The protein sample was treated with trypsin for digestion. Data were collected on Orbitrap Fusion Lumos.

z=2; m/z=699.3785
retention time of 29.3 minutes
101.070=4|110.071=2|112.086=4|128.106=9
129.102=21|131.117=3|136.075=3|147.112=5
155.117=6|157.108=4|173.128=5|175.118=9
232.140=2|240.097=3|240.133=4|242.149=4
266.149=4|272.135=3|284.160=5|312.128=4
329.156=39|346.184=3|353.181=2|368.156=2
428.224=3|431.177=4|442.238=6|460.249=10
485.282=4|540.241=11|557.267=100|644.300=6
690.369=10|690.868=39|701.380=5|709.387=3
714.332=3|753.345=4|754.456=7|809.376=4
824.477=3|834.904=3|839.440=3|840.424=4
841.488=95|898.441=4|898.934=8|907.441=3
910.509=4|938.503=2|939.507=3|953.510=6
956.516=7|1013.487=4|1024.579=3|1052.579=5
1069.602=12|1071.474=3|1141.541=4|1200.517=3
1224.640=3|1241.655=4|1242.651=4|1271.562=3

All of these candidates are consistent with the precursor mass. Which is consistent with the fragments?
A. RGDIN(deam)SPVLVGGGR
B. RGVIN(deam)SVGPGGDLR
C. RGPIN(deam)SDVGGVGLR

Best fit: A
Ion matches (b and y): 15 for A, 4 for B and 3 for C.

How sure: 99%
Fragment matches: imm R-NH3 at 112.09; y1-H2O at 157.11; y1 at 175.12; y2 at 232.14; int SPV-H2O at 266.15; y3-NH3 at 272.14; int SPV at 284.16; b3-NH3 at 312.13; b3 at 329.16; y4 at 346.18; y5-NH3 at 428.22; int DIN(deam)S at 431.18; b4 at 442.24; b5-NH3 at 540.24; b5 at 557.27; b6 at 644.30; prec-H2O++ at 690.37; prec-NH3++ at 690.87; y8 at 754.46; b8 at 840.42; y9 at 841.49; y10-H2O at 938.50; b9 at 953.51; y10 at 956.52; a10 at 1024.58; b10 at 1052.58; y11 at 1069.60; y13 at 1241.66; y13 isotope at 1242.65